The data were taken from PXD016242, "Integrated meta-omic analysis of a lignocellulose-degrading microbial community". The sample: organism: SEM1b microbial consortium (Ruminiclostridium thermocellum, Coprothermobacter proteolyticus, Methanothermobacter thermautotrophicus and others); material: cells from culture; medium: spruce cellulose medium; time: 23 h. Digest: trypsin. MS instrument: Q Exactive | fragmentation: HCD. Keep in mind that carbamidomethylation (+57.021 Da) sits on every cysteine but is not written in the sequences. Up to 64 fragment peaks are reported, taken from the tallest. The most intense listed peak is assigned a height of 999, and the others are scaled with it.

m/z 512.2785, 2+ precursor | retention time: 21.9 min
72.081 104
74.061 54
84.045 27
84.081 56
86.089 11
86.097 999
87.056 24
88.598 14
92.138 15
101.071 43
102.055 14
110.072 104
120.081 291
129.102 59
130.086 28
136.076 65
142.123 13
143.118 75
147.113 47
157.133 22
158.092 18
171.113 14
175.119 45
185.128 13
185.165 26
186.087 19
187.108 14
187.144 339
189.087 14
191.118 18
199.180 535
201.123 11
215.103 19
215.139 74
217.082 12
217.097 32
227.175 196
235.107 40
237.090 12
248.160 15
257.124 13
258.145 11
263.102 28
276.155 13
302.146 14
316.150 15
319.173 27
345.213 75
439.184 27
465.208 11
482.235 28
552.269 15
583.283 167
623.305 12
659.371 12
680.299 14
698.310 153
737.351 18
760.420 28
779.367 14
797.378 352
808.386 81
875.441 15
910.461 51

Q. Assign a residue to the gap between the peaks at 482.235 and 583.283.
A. The observed gap, 101.048, agrees with the residue mass of threonine (T), 101.048.

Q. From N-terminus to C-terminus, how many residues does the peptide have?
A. 9 residues in total.

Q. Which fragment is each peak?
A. imm(V) = 72.08, imm(T) = 74.06, imm(L/I) = 86.10, imm(Y) = 136.08, y(1)-NH3 = 158.09, y(1) = 175.12, internal VD-CO = 187.11, internal DT-CO = 189.09, a(2) = 199.18, internal VD = 215.10, internal DT = 217.08, b(2) = 227.18, y(3)-NH3 = 302.15, internal VDT = 316.15, y(3) = 319.17, y(4)-NH3 = 465.21, y(4) = 482.24, y(5) = 583.28, y(6)-H2O = 680.30, y(6) = 698.31, y(7)-H2O = 779.37, y(7) = 797.38, y(8) = 910.46

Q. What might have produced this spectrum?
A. IIVDTYGSR
Certainty: 99%

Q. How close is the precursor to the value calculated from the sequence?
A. The theoretical m/z is 512.2771, which gives an error of +2.7 ppm.

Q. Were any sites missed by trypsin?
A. Zero missed sites.